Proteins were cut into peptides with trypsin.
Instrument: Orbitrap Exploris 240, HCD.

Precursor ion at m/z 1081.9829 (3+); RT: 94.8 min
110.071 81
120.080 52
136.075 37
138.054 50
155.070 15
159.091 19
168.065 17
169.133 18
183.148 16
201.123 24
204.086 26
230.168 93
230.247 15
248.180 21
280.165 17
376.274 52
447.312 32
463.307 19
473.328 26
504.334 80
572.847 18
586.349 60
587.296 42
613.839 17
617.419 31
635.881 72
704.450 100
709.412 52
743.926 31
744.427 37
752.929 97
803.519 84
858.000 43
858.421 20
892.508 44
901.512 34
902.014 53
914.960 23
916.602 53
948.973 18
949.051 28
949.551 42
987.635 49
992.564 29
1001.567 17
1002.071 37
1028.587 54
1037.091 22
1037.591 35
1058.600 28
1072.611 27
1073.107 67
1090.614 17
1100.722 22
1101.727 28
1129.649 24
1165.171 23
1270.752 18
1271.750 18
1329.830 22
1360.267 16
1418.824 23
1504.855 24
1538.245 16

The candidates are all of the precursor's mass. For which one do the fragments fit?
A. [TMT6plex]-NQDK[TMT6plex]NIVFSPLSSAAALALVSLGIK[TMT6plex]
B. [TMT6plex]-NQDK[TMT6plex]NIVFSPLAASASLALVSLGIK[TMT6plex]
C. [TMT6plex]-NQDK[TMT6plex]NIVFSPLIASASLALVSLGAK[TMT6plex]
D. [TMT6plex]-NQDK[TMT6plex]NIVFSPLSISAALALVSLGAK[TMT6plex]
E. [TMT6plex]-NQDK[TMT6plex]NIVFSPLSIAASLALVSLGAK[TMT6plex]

Option D. How many b and y ions match? 11 for A, 10 for B, 19 for C, 23 for D and 21 for E.

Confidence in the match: 99%
Fragment assignments:
| m/z | ion |
|---|---|
| 120.08 | imm. F |
| 201.12 | internal LS |
| 230.17 | intact tag |
| 376.27 | y1 |
| 447.31 | y2 |
| 504.33 | y3 |
| 586.35 | b6(2+) |
| 587.30 | b3 |
| 617.42 | y4 |
| 635.88 | b7(2+) |
| 704.45 | y5 |
| 709.41 | b8(2+) |
| 743.93 | b9-H2O(2+) |
| 744.43 | b9-NH3(2+) |
| 752.93 | b9(2+) |
| 803.52 | y6 |
| 858.00 | b11(2+) |
| 892.51 | b12-H2O(2+) |
| 901.51 | b12(2+) |
| 902.01 | b12(2+) M+1 |
| 916.60 | y7 |
| 949.05 | b13-H2O(2+) |
| 949.55 | b13-NH3(2+) |
| 987.64 | y8 |
| 992.56 | b14-H2O(2+) |
| 1001.57 | b14(2+) |
| 1002.07 | b14(2+) M+1 |
| 1028.59 | b15-NH3(2+) |
| 1037.09 | b15(2+) |
| 1037.59 | b15(2+) M+1 |
| 1058.60 | b5 |
| 1072.61 | b16(2+) |
| 1073.11 | b16(2+) M+1 |
| 1100.72 | y9 |
| 1101.73 | y9 M+1 |
| 1270.75 | b7 |
| 1271.75 | b7 M+1 |
| 1329.83 | y12 |
| 1504.86 | b9 |